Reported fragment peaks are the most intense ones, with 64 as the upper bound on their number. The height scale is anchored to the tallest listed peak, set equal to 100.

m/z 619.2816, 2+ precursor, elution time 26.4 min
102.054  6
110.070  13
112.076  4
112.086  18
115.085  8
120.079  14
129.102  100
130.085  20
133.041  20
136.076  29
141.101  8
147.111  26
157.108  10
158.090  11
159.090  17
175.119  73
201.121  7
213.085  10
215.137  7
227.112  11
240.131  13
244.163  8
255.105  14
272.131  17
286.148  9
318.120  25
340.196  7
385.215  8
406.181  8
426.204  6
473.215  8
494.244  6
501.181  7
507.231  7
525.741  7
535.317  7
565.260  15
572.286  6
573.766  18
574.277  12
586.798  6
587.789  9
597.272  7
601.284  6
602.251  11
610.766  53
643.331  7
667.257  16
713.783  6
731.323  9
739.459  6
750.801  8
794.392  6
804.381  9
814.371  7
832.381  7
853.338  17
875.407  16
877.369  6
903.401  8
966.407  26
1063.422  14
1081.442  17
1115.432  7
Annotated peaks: {"Imm-R-NH3": 112.086, "Imm-C(cam)": 133.041, "y(1)-H2O": 157.108, "y(1)-NH3": 158.090, "Imm-W": 159.090, "y(1)": 175.119, "b(2)-NH3": 255.105, "b(2)": 272.131, "b(4)²⁺": 286.148, "y(2)-NH3": 318.120, "b(3)": 385.215, "y(3)": 406.181, "y(4)": 507.231, "prec-NH3²⁺": 610.766, "y(5)": 667.257, "b(5)": 731.323, "b(6)-H2O": 814.371, "b(6)": 832.381, "y(6)": 853.338, "a(7)": 875.407, "b(7)": 903.401, "y(7)": 966.407, "b(8)": 1063.422, "y(8)": 1081.442}
Leading candidate: RDLWC(cam)TAC(cam)R
Estimated confidence: 99%
Calculated mass: 1236.5492 Da | Precursor mass error: -0.4 ppm | Intensity explained: 47% | Observed mass: 1236.549 Da | Residues whose order the peaks leave open: none

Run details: Experimental condition: run type: standard. Fragmentation by HCD. Material: synthetic peptides.